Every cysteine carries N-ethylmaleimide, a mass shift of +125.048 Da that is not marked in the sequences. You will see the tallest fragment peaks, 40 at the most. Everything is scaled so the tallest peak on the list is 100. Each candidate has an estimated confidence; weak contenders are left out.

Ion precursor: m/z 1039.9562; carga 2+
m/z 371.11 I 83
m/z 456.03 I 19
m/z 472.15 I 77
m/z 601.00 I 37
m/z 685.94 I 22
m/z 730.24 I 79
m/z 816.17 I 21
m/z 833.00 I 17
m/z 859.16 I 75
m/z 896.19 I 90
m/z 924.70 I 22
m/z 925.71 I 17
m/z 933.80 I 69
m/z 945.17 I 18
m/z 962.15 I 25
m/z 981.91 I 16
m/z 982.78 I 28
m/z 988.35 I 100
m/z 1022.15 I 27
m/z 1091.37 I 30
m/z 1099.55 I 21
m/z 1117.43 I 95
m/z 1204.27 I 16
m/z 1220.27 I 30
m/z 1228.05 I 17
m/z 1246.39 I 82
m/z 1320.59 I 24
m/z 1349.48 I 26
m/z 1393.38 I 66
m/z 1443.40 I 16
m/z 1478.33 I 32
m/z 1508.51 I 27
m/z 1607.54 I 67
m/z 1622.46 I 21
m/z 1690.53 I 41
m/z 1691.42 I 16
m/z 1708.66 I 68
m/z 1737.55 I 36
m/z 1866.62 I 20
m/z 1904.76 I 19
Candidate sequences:
1. IVEDNDFEEEEEETPVR: 99%
Modified residues: none
Molecular formula: C87H131N21O38
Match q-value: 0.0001
Observed mass: 2077.898 Da
What each peak is: {"y3+": 371.11, "y4+": 472.15, "y5+": 601.00, "y6+": 730.24, "y7+": 859.16, "y8+": 988.35, "y9+": 1117.43, "y10+": 1246.39, "y11+": 1393.38, "y12+": 1508.51, "y13+": 1622.46, "y14+": 1737.55, "y15+": 1866.62, "y15++": 933.80, "b6+": 685.94, "b7+": 833.00, "b8+": 962.15, "b9+": 1091.37, "b10+": 1220.27, "b11+": 1349.48, "b12+": 1478.33, "b13+": 1607.54, "b14+": 1708.66, "b16+": 1904.76, "y15-H2O++": 924.70, "b7-NH3+": 816.17, "b8-NH3+": 945.17, "b14-H2O+": 1690.53, "b14-H2O+ isotope": 1691.42}

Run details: The proteins were cleaved with trypsin. Instrument: Orbitrap Fusion Lumos; fragmentation: CID. Fragment masses are of low resolution, good to about 0.5 m/z.